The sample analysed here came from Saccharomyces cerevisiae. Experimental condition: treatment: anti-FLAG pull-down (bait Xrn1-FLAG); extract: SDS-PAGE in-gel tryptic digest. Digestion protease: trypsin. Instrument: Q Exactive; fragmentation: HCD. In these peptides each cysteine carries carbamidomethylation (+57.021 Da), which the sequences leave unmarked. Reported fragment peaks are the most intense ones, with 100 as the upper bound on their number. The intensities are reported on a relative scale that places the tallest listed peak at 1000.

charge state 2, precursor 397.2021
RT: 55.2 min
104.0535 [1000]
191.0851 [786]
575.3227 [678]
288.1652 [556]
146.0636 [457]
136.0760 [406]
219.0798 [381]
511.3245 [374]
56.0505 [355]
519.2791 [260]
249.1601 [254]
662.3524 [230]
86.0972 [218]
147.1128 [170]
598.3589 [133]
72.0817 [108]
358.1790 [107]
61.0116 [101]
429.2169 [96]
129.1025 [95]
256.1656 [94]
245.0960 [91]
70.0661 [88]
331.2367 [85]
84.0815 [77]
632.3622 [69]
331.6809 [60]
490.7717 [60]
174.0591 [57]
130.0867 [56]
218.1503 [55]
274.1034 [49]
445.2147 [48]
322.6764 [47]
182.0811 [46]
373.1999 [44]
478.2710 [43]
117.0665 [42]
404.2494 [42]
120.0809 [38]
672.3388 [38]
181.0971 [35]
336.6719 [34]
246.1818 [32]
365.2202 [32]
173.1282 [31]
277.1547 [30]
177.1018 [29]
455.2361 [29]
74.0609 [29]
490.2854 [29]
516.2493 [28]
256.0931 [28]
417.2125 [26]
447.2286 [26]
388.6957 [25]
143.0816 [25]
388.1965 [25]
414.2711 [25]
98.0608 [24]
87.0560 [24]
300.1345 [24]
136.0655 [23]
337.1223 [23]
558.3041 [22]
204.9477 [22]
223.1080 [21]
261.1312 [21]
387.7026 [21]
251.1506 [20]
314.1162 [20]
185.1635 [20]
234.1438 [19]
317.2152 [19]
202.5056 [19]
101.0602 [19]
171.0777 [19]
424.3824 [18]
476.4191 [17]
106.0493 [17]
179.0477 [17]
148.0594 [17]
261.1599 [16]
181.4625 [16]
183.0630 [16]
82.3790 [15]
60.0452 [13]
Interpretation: MSPM[Oxidation]IAK (99%)
Chemical formula: C33H60N8O10S2; Error: +2.9 ppm; Intensity explained: 62%; Backbone bonds with an ion: 6 of 6; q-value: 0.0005; Species: Saccharomyces cerevisiae; Stretches of unproven order: none
Annotation: 60.0452 = Imm-S | 70.0661 = Imm-P | 84.0815 = Imm-K-NH3 | 86.0972 = Imm-L/I | 104.0535 = Imm-M | 129.1025 = y1-H2O | 130.0867 = y1-NH3 | 147.1128 = y1 | 191.0851 = a2 | 218.1503 = y2 | 219.0798 = b2 | 245.0960 = internal PM[Oxidation] | 256.1656 = y5-CH4SO²⁺ | 288.1652 = y5²⁺ | 322.6764 = y6-H2O²⁺ | 331.2367 = y3 | 331.6809 = y6²⁺ | 358.1790 = internal PM[Oxidation]I | 388.1965 = precursor-H2O²⁺ | 414.2711 = y4-CH4SO | 429.2169 = internal PM[Oxidation]IA | 445.2147 = internal SPM[Oxidation]I | 478.2710 = y4 | 511.3245 = y5-CH4SO | 575.3227 = y5 | 598.3589 = y6-CH4SO | 662.3524 = y6